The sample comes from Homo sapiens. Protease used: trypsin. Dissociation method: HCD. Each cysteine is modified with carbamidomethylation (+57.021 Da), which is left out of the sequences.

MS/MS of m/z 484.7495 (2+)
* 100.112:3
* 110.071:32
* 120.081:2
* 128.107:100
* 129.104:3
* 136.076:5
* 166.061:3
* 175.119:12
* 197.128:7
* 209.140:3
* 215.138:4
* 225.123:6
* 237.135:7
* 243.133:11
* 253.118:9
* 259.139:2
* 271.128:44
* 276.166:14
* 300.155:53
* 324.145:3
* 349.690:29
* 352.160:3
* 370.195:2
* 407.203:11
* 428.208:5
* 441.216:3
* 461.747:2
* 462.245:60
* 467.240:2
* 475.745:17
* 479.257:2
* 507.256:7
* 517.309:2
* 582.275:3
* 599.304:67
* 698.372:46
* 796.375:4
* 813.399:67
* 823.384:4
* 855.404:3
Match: (+42.01)-IDVHWTR [near certain]
Mods: acetylation on the N-terminus; Molecular formula: C44H65N13O12; Calculated monoisotopic mass: 967.4876 Da; Precursor mass error: -3.2 ppm; Explained intensity: 92%; Bonds covered: 6 of 6; Organism: Homo sapiens; Observed mass: 967.484 Da
Assigned peaks: [(110.071, "Imm-H"), (128.107, "a1"), (175.119, "y1"), (209.140, "int. VH-28"), (237.135, "int. VH"), (243.133, "a2"), (253.118, "b2-18"), (259.139, "y2-17"), (271.128, "b2"), (276.166, "y2"), (300.155, "y4^2"), (324.145, "int. HW"), (349.690, "y5^2"), (352.160, "int. DVH"), (370.195, "b3"), (407.203, "y6^2"), (462.245, "y3"), (475.745, "p-18^2"), (479.257, "a4"), (507.256, "b4"), (582.275, "y4-17"), (599.304, "y4"), (698.372, "y5"), (796.375, "y6-17"), (813.399, "y6")]